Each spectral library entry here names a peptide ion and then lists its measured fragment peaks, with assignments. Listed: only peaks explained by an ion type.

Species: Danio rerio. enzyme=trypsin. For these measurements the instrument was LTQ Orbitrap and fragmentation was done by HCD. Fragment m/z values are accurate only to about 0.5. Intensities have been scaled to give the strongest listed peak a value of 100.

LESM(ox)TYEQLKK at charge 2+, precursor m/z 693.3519
129.15:57 "y1-H2O+"
147.08:50 "y1+"
215.15:93 "a2+"
243.16:86 "b2+"
275.20:45 "y2+"
388.37:20 "y3+"
516.37:44 "y4+"
572.14:100 "y9++"
578.26:42 "b5+"
684.34:77 "prec-H2O++"
808.40:47 "y6+"
909.53:89 "y7+"
910.38:20 "y7+ M+1"
1111.38:21 "b9+"
1143.55:95 "y9+"
1144.59:36 "y9+ M+1"
Match probability: 99%

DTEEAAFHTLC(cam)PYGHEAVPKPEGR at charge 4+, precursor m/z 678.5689
136.15:26 "imm Y"
189.17:79 "a2+"
199.11:33 "b2-H2O+"
217.06:33 "b2+"
229.84:26 "y4++"
232.05:28 "y2+"
342.48:26 "y6++"
457.25:29 "b4-H2O+"
458.14:50 "y4+"
588.98:56 "y11++"
683.38:86 "y6+"
718.95:78 "y13++"
722.81:40 "y19+++"
789.51:80 "y21+++"
798.94:36 "y14++"
832.51:100 "y22+++"
853.50:31 "y8+"
905.98:60 "y16++"
930.34:30 "b16++"
974.72:53 "y17++"
Match probability: 99%